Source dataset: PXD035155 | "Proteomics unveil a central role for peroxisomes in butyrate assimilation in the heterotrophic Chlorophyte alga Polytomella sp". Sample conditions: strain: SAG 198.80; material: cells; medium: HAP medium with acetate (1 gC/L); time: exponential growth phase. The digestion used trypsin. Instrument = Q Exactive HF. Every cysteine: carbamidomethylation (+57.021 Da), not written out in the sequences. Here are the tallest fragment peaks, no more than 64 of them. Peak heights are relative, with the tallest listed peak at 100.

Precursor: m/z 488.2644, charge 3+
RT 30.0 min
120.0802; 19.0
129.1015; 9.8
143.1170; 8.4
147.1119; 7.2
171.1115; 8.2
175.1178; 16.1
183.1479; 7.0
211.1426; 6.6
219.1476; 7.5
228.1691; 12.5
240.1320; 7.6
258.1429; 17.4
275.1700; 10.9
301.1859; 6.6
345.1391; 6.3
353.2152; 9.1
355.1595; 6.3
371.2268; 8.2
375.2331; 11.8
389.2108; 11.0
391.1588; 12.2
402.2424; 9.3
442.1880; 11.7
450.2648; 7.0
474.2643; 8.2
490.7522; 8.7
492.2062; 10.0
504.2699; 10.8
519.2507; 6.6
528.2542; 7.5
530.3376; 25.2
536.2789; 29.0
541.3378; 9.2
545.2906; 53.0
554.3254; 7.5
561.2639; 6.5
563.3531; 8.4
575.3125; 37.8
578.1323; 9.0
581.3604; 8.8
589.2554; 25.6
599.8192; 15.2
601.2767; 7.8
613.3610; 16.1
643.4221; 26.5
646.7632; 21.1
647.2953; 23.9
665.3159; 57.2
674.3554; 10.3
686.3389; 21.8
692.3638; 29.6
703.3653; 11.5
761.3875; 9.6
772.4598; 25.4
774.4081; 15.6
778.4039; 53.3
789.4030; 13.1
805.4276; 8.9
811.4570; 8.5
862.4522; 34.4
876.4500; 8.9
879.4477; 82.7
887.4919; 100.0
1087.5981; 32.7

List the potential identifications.
VFESIDEIKNLR
How sure: 99%

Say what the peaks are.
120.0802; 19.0 [Imm-F]
129.1015; 9.8 [unknown]
143.1170; 8.4 [unknown]
147.1119; 7.2 [unknown]
171.1115; 8.2 [unknown]
175.1178; 16.1 [y1]
183.1479; 7.0 [unknown]
211.1426; 6.6 [unknown]
219.1476; 7.5 [a2]
228.1691; 12.5 [unknown]
240.1320; 7.6 [unknown]
258.1429; 17.4 [unknown]
275.1700; 10.9 [unknown]
301.1859; 6.6 [unknown]
345.1391; 6.3 [unknown]
353.2152; 9.1 [int(EIK-H2O)]
355.1595; 6.3 [unknown]
371.2268; 8.2 [int(EIK)]
375.2331; 11.8 [unknown]
389.2108; 11.0 [unknown]
391.1588; 12.2 [unknown]
402.2424; 9.3 [y3]
442.1880; 11.7 [unknown]
450.2648; 7.0 [unknown]
474.2643; 8.2 [unknown]
490.7522; 8.7 [unknown]
492.2062; 10.0 [unknown]
504.2699; 10.8 [unknown]
519.2507; 6.6 [unknown]
528.2542; 7.5 [unknown]
530.3376; 25.2 [y4]
536.2789; 29.0 [unknown]
541.3378; 9.2 [unknown]
545.2906; 53.0 [unknown]
554.3254; 7.5 [unknown]
561.2639; 6.5 [unknown]
563.3531; 8.4 [unknown]
575.3125; 37.8 [unknown]
578.1323; 9.0 [unknown]
581.3604; 8.8 [unknown]
589.2554; 25.6 [unknown]
599.8192; 15.2 [y10-H2O 2+]
601.2767; 7.8 [unknown]
613.3610; 16.1 [unknown]
643.4221; 26.5 [y5]
646.7632; 21.1 [unknown]
647.2953; 23.9 [unknown]
665.3159; 57.2 [unknown]
674.3554; 10.3 [unknown]
686.3389; 21.8 [unknown]
692.3638; 29.6 [unknown]
703.3653; 11.5 [unknown]
761.3875; 9.6 [unknown]
772.4598; 25.4 [y6]
774.4081; 15.6 [unknown]
778.4039; 53.3 [unknown]
789.4030; 13.1 [unknown]
805.4276; 8.9 [unknown]
811.4570; 8.5 [unknown]
862.4522; 34.4 [unknown]
876.4500; 8.9 [unknown]
879.4477; 82.7 [unknown]
887.4919; 100.0 [y7]
1087.5981; 32.7 [y9]